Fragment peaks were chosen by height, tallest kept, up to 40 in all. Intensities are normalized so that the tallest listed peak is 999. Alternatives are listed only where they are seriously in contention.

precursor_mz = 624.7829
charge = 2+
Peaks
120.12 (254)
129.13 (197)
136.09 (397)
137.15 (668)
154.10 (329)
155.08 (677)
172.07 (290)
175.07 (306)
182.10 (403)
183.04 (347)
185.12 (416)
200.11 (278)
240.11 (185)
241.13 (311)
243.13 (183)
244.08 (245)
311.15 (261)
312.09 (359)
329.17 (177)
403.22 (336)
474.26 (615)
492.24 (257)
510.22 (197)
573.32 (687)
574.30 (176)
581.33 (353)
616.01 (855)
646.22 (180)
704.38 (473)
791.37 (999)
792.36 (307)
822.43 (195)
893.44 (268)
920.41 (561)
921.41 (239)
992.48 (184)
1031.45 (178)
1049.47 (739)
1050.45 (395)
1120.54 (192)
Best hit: QAEESMVASMR[Label:13C(6)15N(4)], near certain, 99%
Formula: C42[13C]6H83N11[15N]4O19S2
Monoisotopic mass: 1247.5514 Da
Backbone bonds with an ion: 9 of 10
Protein's organism: Homo sapiens
Observed mass: 1247.551 Da
Labelled peaks: 172.07 a2 | 182.10 b2-H2O | 185.12 y1 | 200.11 b2 | 311.15 b3-H2O | 312.09 b3-NH3 | 329.17 b3 | 403.22 y3 | 474.26 y4 | 573.32 y5 | 574.30 y5 13C | 616.01 precursor-H2O++ | 704.38 y6 | 791.37 y7 | 792.36 y7 13C | 920.41 y8 | 921.41 y8 13C | 1031.45 y9-H2O | 1049.47 y9 | 1050.45 y9 13C | 1120.54 y10

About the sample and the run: Sample source (organism): Homo sapiens. Spectra from Orbitrap Fusion. Fragment m/z values are accurate only to about 0.5.